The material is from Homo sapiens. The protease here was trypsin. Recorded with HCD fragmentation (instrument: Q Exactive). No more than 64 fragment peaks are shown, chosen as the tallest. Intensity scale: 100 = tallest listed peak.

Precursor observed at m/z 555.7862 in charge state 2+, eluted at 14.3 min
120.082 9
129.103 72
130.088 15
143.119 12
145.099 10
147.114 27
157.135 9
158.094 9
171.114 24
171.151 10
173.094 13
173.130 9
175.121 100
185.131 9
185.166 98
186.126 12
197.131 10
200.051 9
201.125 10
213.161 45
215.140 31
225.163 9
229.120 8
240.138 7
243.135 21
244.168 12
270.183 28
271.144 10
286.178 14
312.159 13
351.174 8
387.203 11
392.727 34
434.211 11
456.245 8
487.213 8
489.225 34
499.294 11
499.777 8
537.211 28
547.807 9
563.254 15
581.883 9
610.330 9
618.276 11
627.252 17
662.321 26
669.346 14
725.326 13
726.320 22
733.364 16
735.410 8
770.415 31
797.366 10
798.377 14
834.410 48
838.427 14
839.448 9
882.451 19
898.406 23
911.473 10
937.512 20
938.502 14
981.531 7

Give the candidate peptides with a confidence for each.
VLTAVEM(ox)GM(ox)K, probability 0.99

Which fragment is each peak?
129.103: y1-H2O
130.088: y1-NH3
147.114: y1
185.166: a2
213.161: b2
286.178: internal LTA
351.174: y3
434.211: y4-CH4SO
563.254: y5-CH4SO
627.252: y5
662.321: y6-CH4SO
726.320: y6
733.364: y7-CH4SO
797.366: y7
834.410: y8-CH4SO
898.406: y8

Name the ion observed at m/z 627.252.
m/z 627.252 = y5; the last 5 residues (EMGMK), charge 1+.

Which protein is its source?
Serine/threonine-protein kinase RIO2 (RIOK2, Q9BVS4), residues 19 to 28.

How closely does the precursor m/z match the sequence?
Using the theoretical m/z of 555.7803, one obtains an error of +10.6 ppm.